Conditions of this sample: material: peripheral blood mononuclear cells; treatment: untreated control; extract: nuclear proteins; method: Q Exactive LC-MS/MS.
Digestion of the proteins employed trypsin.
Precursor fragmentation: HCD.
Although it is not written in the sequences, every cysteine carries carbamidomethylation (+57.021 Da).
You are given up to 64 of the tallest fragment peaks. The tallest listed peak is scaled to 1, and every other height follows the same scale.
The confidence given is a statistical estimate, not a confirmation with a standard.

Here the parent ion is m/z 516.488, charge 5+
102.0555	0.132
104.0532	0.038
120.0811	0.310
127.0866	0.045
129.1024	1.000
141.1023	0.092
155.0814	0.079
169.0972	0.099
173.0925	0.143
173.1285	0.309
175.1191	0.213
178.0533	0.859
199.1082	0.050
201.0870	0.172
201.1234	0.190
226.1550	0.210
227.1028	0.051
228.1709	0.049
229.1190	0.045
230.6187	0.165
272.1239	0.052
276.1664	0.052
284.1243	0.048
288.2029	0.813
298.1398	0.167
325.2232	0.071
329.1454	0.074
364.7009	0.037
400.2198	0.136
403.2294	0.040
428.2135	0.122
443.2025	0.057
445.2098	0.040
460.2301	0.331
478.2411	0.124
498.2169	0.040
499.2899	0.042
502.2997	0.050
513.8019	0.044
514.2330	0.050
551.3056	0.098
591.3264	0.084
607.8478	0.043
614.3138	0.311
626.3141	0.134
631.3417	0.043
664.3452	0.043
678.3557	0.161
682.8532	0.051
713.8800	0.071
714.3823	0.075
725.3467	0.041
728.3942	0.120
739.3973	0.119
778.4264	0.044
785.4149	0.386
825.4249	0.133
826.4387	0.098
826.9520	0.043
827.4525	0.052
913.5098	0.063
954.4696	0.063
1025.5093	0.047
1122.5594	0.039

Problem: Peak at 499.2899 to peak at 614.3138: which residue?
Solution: A gap of 115.0239 fits aspartate (D), residue mass 115.0269.

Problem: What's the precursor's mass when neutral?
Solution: Take the m/z, subtract 1.00728, multiply what remains by 5, and you get 2577.404 Da.

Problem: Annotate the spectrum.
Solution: 102.0555 is immonium E | 175.1191 is y1 | 228.1709 is b2 | 272.1239 is int. GDV | 284.1243 is int. GPE | 288.2029 is y2 | 325.2232 is int. PKV | 364.7009 is y6++ | 400.2198 is b4 | 403.2294 is y3 | 499.2899 is b5 | 502.2997 is y4 | 513.8019 is y9++ | 551.3056 is y15+++ | 614.3138 is b6 | 626.3141 is int. PKVEGD | 631.3417 is y5 | 664.3452 is y12++ | 713.8800 is y13++ | 714.3823 is y13++ isotope | 728.3942 is y6 | 785.4149 is y7 | 913.5098 is y8

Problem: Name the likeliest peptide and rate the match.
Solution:
- VKGDVDISLPKVEGDLKGPEVDIR	secure, 99%

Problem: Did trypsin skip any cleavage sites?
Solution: Missed cleavage count: 3; located after K2, K11 and K17.

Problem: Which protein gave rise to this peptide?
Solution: Neuroblast differentiation-associated protein AHNAK (AHNAK, Q09666), residues 2977 to 3000.

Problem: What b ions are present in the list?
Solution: b2, b4, b5 and b6.